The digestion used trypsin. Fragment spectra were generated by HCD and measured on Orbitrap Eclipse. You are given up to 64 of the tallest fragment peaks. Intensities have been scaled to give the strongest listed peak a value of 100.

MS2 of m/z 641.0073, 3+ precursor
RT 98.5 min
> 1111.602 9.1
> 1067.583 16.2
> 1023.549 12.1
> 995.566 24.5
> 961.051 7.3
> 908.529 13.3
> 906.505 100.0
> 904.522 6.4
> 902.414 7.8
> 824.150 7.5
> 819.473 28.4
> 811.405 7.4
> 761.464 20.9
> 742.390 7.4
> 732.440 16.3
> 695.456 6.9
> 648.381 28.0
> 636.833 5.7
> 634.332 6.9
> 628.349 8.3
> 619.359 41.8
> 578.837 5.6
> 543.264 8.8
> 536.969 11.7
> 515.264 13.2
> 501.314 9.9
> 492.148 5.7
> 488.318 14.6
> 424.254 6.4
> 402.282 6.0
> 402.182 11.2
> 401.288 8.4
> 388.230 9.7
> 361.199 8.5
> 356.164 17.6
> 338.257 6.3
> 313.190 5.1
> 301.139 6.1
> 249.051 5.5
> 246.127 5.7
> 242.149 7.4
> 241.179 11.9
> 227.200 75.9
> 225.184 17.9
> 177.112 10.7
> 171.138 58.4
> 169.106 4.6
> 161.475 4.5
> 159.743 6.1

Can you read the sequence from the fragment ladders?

The 3+ precursor ion, m/z 641.0073, has neutral mass 1920.000 Da.

Start at 19.018 (water plus a proton) and follow the y series from the C-terminus:
y(n) 401.288: +382.270 = a gap, left open
y(n) 488.318: +87.030 = S
y(n) 619.359: +131.041 = M
y(n) 732.440: +113.081 = L/I
y(n) 819.473: +87.033 = S
y(n) 906.505: +87.032 = S
MH+ - last y ion: 1014.50 = a gap, left open

With a proton (1.007) as the starting point, the b ladder from the N-terminus reads:
b2 242.149: +241.142 = perhaps L/I + Q (order unknown)
b3 402.182: +160.033 = C(+57.02)
b4 515.264: +113.082 = L/I
b5 628.349: +113.085 = L/I
b6 742.390: +114.041 = N
b7 902.414: +160.024 = C(+57.02)

Given the precursor mass, the b ion at 902.414 and the y ion at 906.505 break bonds that are 113.10 apart: L/I

Putting the steps together: {241.142}C(+57.02)LLNC(+57.02)LSSLMS{382.270}. This is not a full sequence. L = Leu or Ile.

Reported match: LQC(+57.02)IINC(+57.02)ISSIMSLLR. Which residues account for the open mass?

241.142: LQ, 241.143 by calculation
382.270: LLR, 382.269 by calculation
Peptide mass: 1919.999 Da (calculated).

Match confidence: confident, 99%
Ions assigned: b(2) at 242.149, y(3) at 401.288, b(3) at 402.182, y(4) at 488.318, b(4) at 515.264, y(5) at 619.359, b(5) at 628.349, y(6) at 732.440, b(6) at 742.390, y(7) at 819.473, b(7) at 902.414, y(8) at 906.505